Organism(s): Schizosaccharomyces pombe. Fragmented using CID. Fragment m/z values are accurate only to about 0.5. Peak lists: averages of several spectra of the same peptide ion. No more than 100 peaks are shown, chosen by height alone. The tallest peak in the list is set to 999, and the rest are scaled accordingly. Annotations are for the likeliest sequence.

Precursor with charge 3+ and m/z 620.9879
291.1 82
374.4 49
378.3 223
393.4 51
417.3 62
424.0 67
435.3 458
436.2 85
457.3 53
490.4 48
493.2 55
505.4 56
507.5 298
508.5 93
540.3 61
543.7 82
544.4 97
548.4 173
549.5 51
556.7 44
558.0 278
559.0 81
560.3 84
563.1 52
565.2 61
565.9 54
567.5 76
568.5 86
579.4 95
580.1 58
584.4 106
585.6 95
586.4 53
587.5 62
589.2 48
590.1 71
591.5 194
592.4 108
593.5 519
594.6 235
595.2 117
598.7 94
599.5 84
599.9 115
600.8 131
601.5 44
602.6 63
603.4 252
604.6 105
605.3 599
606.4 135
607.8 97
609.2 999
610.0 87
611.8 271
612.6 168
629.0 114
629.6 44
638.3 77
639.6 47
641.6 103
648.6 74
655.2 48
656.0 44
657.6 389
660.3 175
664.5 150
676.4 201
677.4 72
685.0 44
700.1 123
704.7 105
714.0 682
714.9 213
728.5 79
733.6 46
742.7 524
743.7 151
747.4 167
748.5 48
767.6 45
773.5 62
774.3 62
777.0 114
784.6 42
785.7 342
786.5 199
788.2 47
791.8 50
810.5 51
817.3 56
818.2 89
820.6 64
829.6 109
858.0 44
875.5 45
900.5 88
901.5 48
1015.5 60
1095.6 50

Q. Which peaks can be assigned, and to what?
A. 291.1: y3 +SGK | 378.3: y4 +S | 435.3: y5 +G | 548.4: y6 +L | 605.3: y7 +G | 676.4: y8 +A | 747.4: y9 +A | 374.4: y9^2+ | 505.4: y11^2+ +YV | 1015.5: b8 | 558.0: b9^2+ +V | 593.5: b10^2+ +A | 629.0: b11^2+ +A | 657.6: b12^2+ +G | 714.0: b13^2+ +L | 742.7: b14^2+ +G | 785.7: b15^2+ +S | 829.6: b16^2+ +S | 417.3: y5-H2O | 584.4: b10-H2O^2+ | 777.0: b15-H2O^2+ | 436.2: y5 isotope | 549.5: y6 isotope | 606.4: y7 isotope | 677.4: y8 isotope | 748.5: y9 isotope

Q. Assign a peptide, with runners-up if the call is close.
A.
  EEHFVPLYVAAGLGSSGK - almost certain

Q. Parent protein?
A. 4,5-DOPA dioxygenase extradiol-like protein (SPBC1709.16c, O74741), residues 261 to 278.

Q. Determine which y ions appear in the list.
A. y3, y4, y5, y6, y7, y8, y9 and y11.

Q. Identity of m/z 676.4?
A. The ion at m/z 676.4 is y8, corresponding to the last 8 residues (AGLGSSGK), charge 1+.